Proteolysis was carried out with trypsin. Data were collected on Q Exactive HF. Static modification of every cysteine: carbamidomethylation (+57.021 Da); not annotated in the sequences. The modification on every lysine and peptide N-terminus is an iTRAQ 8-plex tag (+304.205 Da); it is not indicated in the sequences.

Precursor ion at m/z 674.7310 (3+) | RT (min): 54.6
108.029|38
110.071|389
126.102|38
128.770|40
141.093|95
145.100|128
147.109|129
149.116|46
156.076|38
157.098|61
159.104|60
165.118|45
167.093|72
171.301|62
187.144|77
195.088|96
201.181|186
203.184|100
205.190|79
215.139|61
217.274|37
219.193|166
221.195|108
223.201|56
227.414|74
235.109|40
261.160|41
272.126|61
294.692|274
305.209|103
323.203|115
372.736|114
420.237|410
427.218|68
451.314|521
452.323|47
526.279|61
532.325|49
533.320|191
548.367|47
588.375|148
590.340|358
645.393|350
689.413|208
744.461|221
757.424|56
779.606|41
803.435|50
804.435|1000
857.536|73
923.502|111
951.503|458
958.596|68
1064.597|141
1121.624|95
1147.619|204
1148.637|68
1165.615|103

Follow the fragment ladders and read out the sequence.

Precursor neutral mass is 2021.171 Da (m/z 674.7310, charge state 3+).

y ions read from the C-terminal end; the starting point is water plus a proton (19.018):
y1 451.314: +432.296 = K(+304.21)
y2 588.375: +137.061 = H
y3 645.393: +57.018 = G
y4 744.461: +99.068 = V
y5 857.536: +113.075 = L/I
y6 958.596: +101.060 = T
Whole peptide (MH+) minus the last y ion: 1063.58 = an unresolved gap

b ladder (N-terminus first), start = proton (1.007):
b1 420.237: +419.230 = D with the terminal +304.21
b2 533.320: +113.083 = L/I
b3 590.340: +57.020 = G
b4 689.413: +99.073 = V
b5 804.435: +115.022 = D
b6 951.503: +147.068 = F
b7 1064.597: +113.094 = L/I

Peptide matched to the spectrum: DLGVDFLTIVGHK, computed mass 2021.177 Da. Caveat: nothing in these steps tells L from I.

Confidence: firm
Annotated peaks:
b5	804.435
y1	451.314
b6	951.503
b1	420.237
imm(H)	110.071
b3	590.340
y3	645.393
y2^2	294.692
y4	744.461
b4	689.413
b8-18	1147.619
b2	533.320
y2	588.375
b7	1064.597
y3^2	323.203
y4^2	372.736
whole tag	305.209
b8	1165.615
int. GH	195.088
int. LT-28	187.144
y5	857.536
int. GH-28	167.093
y6	958.596
int. LT	215.139
int. FL	261.160